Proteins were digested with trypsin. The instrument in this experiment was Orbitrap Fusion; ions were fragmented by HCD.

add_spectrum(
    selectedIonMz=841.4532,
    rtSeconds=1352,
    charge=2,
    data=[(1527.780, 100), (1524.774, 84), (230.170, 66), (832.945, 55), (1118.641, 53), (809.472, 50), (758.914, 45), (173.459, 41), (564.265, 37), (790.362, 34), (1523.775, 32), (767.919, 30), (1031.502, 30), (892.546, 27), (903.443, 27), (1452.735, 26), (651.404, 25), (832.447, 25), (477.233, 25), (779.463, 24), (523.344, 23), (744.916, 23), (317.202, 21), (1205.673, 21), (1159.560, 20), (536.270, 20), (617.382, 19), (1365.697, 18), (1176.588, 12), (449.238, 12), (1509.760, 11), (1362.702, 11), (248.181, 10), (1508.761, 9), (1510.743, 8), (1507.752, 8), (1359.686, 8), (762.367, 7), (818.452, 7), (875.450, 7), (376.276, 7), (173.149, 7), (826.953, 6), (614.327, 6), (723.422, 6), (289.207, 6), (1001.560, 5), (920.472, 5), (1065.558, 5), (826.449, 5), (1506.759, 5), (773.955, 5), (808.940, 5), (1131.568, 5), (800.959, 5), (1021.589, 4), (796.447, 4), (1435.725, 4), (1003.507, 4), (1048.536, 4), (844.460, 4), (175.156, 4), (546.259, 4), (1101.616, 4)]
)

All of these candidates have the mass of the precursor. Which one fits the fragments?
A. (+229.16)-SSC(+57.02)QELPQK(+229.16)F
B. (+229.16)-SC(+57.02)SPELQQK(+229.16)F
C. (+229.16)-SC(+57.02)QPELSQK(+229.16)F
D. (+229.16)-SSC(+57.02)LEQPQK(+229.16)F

Answer: B, (+229.16)-SC(+57.02)SPELQQK(+229.16)F. Tally of matched b and y ions: 9 for A, 16 for B, 9 for C and 9 for D.

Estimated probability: 0.99
Ions assigned:
523.344,y2
651.404,y3
779.463,y4
892.546,y5
1021.589,y6
1118.641,y7
1205.673,y8
1365.697,y9
317.202,b1
477.233,b2
564.265,b3
790.362,b5
903.443,b6
1031.502,b7
1159.560,b8
758.914,b9²⁺
1101.616,y7-NH3
546.259,b3-H2O
289.207,a1
449.238,a2
536.270,a3
762.367,a5
875.450,a6
1003.507,a7
1131.568,a8
832.447,p-H2O²⁺
832.945,p-NH3²⁺
230.170,intact tag